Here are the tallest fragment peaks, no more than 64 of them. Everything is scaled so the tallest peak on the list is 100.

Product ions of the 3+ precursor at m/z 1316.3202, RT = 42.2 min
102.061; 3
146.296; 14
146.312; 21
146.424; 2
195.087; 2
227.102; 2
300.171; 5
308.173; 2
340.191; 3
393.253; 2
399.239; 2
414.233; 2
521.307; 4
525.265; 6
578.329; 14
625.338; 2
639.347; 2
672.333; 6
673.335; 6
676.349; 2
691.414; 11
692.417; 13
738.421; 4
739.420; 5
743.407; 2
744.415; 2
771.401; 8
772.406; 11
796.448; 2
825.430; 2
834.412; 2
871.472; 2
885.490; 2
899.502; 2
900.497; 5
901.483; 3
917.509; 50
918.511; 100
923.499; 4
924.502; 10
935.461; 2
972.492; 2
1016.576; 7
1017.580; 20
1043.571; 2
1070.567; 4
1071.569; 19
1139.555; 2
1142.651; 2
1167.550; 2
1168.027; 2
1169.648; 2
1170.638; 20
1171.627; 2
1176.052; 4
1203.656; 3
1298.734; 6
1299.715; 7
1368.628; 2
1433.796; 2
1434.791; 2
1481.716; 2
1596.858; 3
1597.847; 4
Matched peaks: no assignments
Likeliest peptide: no peptide assigned

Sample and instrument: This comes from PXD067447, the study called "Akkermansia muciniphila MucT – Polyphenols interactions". Species sampled: Akkermansia muciniphila ATCC BAA-835. Conditions of this sample: strain: MucT (ATCC BAA-835); material: cells; medium: basal medium; treatment: vehicle control; time: 12 h. The peptides result from digestion with trypsin. MS2 spectra: HCD, acquired on Orbitrap Exploris 480.